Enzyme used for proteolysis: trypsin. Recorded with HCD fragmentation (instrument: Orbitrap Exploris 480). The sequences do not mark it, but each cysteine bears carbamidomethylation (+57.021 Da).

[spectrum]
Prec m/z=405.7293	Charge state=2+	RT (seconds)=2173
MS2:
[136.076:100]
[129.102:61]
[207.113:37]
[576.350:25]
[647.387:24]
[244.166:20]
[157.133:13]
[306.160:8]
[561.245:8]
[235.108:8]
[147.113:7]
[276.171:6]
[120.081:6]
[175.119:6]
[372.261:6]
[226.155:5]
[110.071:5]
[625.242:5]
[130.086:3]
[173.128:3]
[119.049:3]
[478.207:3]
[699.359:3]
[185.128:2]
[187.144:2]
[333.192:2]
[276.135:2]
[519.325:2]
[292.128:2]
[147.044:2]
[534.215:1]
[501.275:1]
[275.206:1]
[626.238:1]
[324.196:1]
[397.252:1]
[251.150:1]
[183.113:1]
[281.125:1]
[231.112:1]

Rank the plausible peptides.
1. YAGFKPK (99%)

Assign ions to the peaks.
120.081 [immonium F]; 129.102 [y1-H2O]; 130.086 [y1-NH3]; 136.076 [immonium Y]; 147.113 [y1]; 207.113 [a2]; 226.155 [y2-H2O]; 235.108 [b2]; 244.166 [y2]; 276.135 [int AGF]; 276.171 [int FK]; 292.128 [b3]; 324.196 [y6++]; 333.192 [int GFK]; 372.261 [y3]; 519.325 [y4]; 576.350 [y5]; 647.387 [y6]

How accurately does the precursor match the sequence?
The expected m/z is 405.7291, making the error +0.6 ppm.

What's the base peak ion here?
m/z 136.076: immonium Y, the immonium ion of tyrosine.

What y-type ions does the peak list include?
y1, y2, y3, y4, y5 and y6.

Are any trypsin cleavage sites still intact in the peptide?
No missed sites.